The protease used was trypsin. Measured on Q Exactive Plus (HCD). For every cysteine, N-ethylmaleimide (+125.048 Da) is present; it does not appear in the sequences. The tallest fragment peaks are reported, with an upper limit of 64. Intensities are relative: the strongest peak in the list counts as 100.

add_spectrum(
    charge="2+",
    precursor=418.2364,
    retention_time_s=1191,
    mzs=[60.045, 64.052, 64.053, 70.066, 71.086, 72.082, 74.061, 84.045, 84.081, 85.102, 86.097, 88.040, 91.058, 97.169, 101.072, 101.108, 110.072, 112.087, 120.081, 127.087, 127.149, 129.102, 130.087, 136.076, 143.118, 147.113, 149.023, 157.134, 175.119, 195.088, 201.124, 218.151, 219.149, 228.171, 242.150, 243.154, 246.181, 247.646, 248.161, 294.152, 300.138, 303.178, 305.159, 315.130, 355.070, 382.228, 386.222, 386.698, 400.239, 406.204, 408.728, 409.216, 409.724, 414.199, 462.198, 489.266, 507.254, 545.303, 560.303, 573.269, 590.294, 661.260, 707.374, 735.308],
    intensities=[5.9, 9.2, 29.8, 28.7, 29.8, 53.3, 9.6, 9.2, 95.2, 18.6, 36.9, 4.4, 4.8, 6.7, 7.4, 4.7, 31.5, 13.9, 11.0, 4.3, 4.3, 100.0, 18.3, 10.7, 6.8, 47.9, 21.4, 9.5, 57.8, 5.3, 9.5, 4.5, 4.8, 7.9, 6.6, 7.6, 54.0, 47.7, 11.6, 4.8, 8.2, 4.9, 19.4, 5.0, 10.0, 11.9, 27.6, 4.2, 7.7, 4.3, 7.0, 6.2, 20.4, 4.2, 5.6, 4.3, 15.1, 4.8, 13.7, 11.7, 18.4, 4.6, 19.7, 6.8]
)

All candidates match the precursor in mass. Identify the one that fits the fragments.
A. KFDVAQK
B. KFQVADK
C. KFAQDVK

Best fit: C

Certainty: near certain
Assignments: 129.102 y1-18, 84.081 immonium K-17, 246.181 y2, 72.082 immonium V, 147.113 y1, 409.724 parent-17(2+), 707.374 y6, 590.294 b5, 130.087 y1-17, 560.303 y5, 573.269 b5-17, 120.081 immonium F, 84.045 immonium Q-17, 228.171 y2-18, 101.072 immonium Q, 462.198 internal FAQD, 315.130 internal AQD, 101.108 a1, 88.040 immonium D, 489.266 y4, 414.199 internal AQDV